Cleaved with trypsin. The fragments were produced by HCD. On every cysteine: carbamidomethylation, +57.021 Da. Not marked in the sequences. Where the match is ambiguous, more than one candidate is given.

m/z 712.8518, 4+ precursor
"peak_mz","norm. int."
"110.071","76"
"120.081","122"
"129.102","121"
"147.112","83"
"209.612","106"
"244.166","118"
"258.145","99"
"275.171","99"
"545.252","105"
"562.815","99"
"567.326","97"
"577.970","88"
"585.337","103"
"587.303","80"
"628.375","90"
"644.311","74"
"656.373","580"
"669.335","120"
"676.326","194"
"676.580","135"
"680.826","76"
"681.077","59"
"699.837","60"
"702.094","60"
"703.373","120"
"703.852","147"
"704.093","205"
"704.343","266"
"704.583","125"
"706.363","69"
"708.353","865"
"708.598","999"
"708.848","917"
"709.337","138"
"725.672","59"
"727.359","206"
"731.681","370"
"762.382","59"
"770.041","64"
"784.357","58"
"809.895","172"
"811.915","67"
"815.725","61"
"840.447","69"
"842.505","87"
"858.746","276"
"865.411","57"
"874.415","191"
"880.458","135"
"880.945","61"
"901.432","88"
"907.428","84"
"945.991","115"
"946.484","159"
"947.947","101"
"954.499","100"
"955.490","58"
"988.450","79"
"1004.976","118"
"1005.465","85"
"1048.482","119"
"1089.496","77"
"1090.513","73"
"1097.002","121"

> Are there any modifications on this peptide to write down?
The answer is no.

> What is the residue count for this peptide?
Its length is 24 residues.

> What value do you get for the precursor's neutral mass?
2847.378 Da = 4 × (m/z − 1.00728).

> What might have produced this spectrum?
  RVEISAPSNFEHRVHTGFDQHEQK (prob. 99%)

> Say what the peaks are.
ion	m/z
immonium H	110.071
b2-NH3^2	120.081
y1-H2O	129.102
y1	147.112
y2-NH3	258.145
y2	275.171
y9^2	545.252
b5-H2O	567.326
b5	585.337
b15^3	587.303
a6	628.375
b6	656.373
y5	669.335
parent-H2O^4	708.353
parent-NH3^4	708.598
parent-NH3^4 iso1	708.848
b19^3	727.359
y18^3	731.681
b13^2	762.382
b20^3	770.041
y6	784.357
y13^2	809.895
b14^2	811.915
b21^3	815.725
b8	840.447
b22^3	858.746
y14-H2O^2	865.411
y14^2	874.415
b15^2	880.458
b23^3	901.432
y15^2	947.947
b9	954.499
y8	988.450
y16^2	1004.976
y17^2	1048.482
y9	1089.496
b19^2	1090.513
y18^2	1097.002

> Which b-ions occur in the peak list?
b5, b6, b8, b9, b13, b14, b15, b19, b20, b21, b22 and b23.

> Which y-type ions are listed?
y1, y2, y5, y6, y8, y9, y13, y14, y15, y16, y17 and y18.